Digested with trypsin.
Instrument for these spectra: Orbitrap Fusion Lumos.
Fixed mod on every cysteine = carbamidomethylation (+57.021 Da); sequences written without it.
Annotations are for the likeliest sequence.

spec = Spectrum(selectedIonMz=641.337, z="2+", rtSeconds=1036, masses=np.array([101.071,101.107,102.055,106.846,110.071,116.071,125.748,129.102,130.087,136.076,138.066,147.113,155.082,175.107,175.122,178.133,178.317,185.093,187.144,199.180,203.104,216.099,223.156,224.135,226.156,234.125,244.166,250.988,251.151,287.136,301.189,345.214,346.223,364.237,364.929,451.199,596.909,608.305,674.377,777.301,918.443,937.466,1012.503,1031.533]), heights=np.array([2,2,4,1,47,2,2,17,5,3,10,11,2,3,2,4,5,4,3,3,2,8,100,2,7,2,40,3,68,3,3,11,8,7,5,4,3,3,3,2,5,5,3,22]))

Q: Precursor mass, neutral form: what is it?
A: The value is 1280.659 Da, the product of (m/z − 1.00728) and 2.

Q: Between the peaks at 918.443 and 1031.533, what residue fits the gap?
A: Gap of 113.090 observed, consistent with residue mass 113.084 for leucine or isoleucine (L/I).

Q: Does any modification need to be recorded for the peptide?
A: The answer is no.

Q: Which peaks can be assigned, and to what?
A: 101.107: K immonium | 102.055: E immonium | 110.071: H immonium | 129.102: y1-H2O | 130.087: y1-NH3 | 147.113: y1 | 223.156: a2 | 226.156: y2-H2O | 244.166: y2 | 251.151: b2 | 345.214: y3 | 346.223: b3-H2O | 364.237: b3 | 608.305: b5 | 674.377: y6 | 918.443: y8 | 937.466: b8 | 1031.533: y9

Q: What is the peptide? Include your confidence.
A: HIIEDSLETPK
Confidence: 99%

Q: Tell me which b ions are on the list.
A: b2, b3, b5 and b8.

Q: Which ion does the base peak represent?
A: The signal at m/z 223.156 corresponds to a2, namely the first 2 residues (HI), charge 1+, minus CO.

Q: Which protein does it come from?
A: Lamina associated protein 2-beta isoform (tmpo.L, O73766), residues 399 to 409.

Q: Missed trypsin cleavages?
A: No missed cleavages.